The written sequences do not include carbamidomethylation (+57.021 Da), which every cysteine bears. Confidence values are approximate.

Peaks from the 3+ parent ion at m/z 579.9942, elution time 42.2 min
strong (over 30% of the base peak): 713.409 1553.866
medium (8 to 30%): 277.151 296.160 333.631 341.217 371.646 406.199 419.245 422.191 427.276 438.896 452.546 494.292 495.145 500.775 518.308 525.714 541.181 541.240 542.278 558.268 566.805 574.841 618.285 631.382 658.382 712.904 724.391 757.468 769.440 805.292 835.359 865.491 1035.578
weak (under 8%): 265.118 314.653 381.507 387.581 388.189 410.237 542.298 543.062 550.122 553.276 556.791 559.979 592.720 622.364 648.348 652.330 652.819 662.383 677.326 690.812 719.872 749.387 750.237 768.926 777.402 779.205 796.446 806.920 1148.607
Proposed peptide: ALEYLLGLKDQSFLK
Assignment confidence: probable
Elemental formula: C82H132N18O23
Calculated mass: 1736.9713 Da
Error: -6.0 ppm
Matched intensity: 35%
Cleavages seen: 9 of 14
Protein: Tryptophan 2,3-dioxygenase (kynA, Q9A4E8)
Protein positions: 114-128
Order not fixed by the main ion series: A1-L2, G7-L8, K9-D10, S12-L14
Annotation: y13 (1553.866) | y10 2+ (574.841) | y9 (1035.578) | y12 2+ (712.904) | y11 2+ (631.382) | y7 (865.491) | y4 (494.292) | b3-H2O (296.160) | y9 2+ (518.308) | int. LEY (406.199) | y5 (622.364) | y13-NH3 2+ (768.926) | b14 2+ (796.446) | int. LEY-H2O (388.189)

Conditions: Source species: Caulobacter vibrioides NA1000. Sample details: strain: NA1000; material: whole cells. The protein sample was treated with trypsin for digestion. Mass spectrometer: timsTOF Pro.